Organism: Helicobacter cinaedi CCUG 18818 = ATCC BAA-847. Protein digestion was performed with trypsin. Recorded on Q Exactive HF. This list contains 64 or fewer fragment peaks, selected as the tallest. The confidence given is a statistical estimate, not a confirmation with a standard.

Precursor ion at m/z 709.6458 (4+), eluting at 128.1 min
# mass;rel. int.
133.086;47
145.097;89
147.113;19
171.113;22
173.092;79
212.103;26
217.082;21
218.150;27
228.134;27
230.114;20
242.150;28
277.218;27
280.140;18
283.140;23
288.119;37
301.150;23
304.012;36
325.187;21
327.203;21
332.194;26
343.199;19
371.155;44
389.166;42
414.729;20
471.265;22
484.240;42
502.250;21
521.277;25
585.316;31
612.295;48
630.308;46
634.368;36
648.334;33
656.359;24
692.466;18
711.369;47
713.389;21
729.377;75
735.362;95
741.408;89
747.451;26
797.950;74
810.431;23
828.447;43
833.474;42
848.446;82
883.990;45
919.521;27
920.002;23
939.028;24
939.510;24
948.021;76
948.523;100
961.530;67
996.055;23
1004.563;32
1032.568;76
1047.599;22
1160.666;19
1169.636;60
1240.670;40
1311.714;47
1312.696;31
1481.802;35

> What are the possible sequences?
TADTIGAVVLGATAIGIAAHAIISSTQNAK
Estimated probability: 99%

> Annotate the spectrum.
{"y1": 147.113, "y2": 218.150, "y3": 332.194, "y6": 648.334, "y7": 735.362, "y8": 848.446, "y9": 961.530, "y10": 1032.568, "y11": 1169.636, "y11(2+)": 585.316, "y12": 1240.670, "y13": 1311.714, "y13(2+)": 656.359, "y15": 1481.802, "y15(2+)": 741.408, "y16(2+)": 797.950, "y17(2+)": 833.474, "y18(2+)": 883.990, "y19(2+)": 919.521, "y20(2+)": 948.021, "y21(2+)": 1004.563, "b2": 173.092, "b3": 288.119, "b4": 389.166, "b5": 502.250, "b7": 630.308, "b8": 729.377, "b9": 828.447, "y20-NH3(2+)": 939.510, "y21-NH3(2+)": 996.055, "b4-H2O": 371.155, "b5-H2O": 484.240, "b7-H2O": 612.295, "b8-H2O": 711.369, "b9-H2O": 810.431, "a2": 145.097, "int IG": 171.113, "int TQ-H2O": 212.103, "int DT": 217.082, "int GAV": 228.134, "int TQ": 230.114, "int IGA": 242.150, "int AAH": 280.140, "int GATA": 301.150, "int GAVV": 327.203, "int TIGA": 343.199, "y20(2+) M+1": 948.523}

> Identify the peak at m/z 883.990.
m/z 883.990, ion y18(2+), the last 18 residues (TAIGIAAHAIISSTQNAK), charge 2+.

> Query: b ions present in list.
b2, b3, b4, b5, b7, b8 and b9.

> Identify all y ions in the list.
y1, y2, y3, y6, y7, y8, y9, y10, y11, y12, y13, y15, y16, y17, y18, y19, y20 and y21.